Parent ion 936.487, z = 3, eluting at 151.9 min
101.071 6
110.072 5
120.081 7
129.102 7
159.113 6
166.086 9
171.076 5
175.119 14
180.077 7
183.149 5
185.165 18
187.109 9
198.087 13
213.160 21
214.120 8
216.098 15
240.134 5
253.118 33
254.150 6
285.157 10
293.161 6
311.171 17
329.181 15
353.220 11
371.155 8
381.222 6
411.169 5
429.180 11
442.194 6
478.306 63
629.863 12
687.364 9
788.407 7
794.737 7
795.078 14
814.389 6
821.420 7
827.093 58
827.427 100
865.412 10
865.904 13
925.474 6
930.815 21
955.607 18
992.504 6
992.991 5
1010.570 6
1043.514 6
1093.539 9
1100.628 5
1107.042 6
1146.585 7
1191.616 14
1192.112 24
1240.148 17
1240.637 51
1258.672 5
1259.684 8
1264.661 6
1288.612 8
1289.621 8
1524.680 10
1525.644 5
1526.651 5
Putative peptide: QSLPPVTTHNMIDDSTDPILSTIRR
Confidence: 90%
Mods: none; Protein: Glycogen [starch] synthase, liver (GYS2, P54840); Observed mass: 2806.439 Da; Stretches of unproven order: Q1-S2, P5-V6, H9-D13, S15-D17, P18-R24
Identified fragments: 827.427 (y22+++ iso1); 478.306 (y8++); 827.093 (y22+++); 1192.112 (y21++ iso1); 930.815 (p-NH3+++); 955.607 (y8); 311.171 (b3-H2O); 1240.148 (y22++); 329.181 (b3); 216.098 (b2); 175.119 (y1); 1191.616 (y21++); 198.087 (b2-H2O); 629.863 (y11++); 1093.539 (y19++); 687.364 (y12++); 992.504 (y17++); 101.071 (a1); 110.072 (H immonium)

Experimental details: This sample is of Homo sapiens origin. Recorded for this sample: method: Q Exactive, LC-MS/MS. The proteins underwent trypsin digestion. Fragmented by HCD.